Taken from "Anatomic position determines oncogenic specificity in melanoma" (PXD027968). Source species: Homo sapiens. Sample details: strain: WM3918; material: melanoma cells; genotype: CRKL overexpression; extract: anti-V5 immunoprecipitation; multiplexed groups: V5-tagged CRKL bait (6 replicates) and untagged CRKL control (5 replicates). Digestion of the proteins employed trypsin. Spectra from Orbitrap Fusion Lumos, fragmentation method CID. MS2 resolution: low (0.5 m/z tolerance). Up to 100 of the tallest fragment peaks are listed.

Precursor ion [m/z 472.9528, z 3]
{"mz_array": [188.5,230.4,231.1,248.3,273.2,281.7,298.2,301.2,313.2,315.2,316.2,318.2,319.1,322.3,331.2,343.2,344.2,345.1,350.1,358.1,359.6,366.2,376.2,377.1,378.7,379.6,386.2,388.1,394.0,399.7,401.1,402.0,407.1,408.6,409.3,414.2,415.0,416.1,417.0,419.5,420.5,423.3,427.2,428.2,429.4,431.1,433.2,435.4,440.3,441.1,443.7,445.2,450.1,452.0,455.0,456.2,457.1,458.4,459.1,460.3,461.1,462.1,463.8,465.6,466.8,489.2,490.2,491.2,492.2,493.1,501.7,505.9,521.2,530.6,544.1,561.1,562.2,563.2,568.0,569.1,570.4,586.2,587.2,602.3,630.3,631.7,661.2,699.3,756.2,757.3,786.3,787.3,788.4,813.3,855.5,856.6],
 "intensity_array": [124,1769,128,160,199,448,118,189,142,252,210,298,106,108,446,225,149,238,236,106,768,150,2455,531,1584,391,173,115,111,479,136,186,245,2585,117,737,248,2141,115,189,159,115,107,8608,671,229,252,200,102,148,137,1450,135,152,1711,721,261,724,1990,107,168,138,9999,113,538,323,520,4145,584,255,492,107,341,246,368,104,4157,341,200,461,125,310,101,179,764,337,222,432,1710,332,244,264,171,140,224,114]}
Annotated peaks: 376.2 -> y1 +K(tmt), 491.2 -> y2 +D, 562.2 -> y3 +A, 359.6 -> y5++ +GV, 416.1 -> y6++ +L, 586.2 -> b3 +(tmt)-EVQ, 699.3 -> b4 +L, 756.2 -> b5 +G, 378.7 -> b5++, 855.5 -> b6 +V, 428.2 -> b6++, 463.8 -> b7++ +A, 377.1 -> y1 isotope, 492.2 -> y2 isotope, 563.2 -> y3 isotope, 587.2 -> b3 isotope, 757.3 -> b5 isotope, 856.6 -> b6 isotope
Possible identities:
  (tmt)-EVQLGVADK(tmt) (confidence 0.99)
Elemental formula: C57[13C]8H111N13[15N]2O19
Matched intensity: 58%
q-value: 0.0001
Protein's organism: Homo sapiens
Observed mass: 1415.837 Da
Stretches of unproven order: E1-Q3